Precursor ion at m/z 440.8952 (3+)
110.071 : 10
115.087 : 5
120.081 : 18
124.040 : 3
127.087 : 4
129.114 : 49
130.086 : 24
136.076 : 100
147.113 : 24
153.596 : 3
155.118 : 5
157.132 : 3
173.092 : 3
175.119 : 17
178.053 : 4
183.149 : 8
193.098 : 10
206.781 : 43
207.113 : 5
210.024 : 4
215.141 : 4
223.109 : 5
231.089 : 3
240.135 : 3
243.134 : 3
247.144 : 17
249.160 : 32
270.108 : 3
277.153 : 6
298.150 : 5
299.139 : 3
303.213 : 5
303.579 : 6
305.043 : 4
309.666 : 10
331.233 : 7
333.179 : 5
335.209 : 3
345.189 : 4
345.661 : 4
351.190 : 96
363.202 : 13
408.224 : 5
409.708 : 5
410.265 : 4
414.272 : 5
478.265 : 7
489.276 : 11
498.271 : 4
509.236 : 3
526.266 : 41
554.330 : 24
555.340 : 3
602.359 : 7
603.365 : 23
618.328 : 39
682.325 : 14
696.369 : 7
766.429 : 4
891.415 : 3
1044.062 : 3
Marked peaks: 147.113: y1; 331.233: y3; 478.265: y4; 682.325: y6; 363.202: b3; 526.266: b4; 696.369: b6; 130.086: y1-NH3; 414.272: y4-CH4SO; 618.328: y6-CH4SO; 345.189: b3-H2O; 509.236: b4-NH3; 335.209: a3; 498.271: a4; 136.076: immonium Y
Best hit: KAYYLGM[+15.9949]M[+15.9949]ALK
Certainty: 99%
Modified residues: oxidation on M7 and oxidation on M8; Calculated mass: 1319.6618 Da; Intensity explained: 37%; Bonds covered: 7 of 10; Protein's organism: Pyrococcus furiosus; Precursor neutral mass: 1319.664 Da

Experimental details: Taxon: Pyrococcus furiosus. Recorded for this sample: material: His-tag affinity eluate from cell lysate; genotype: His-tagged rpoD (RNA polymerase subunit D); treatment: pulldown bait: His-tagged RNA polymerase; time: 12 hours growth; medium: half-strength SME with yeast extract, peptone, pyruvate; setting: 95 °C, anaerobic. Protease: trypsin. The experiment used Q Exactive HF as its mass spectrometer.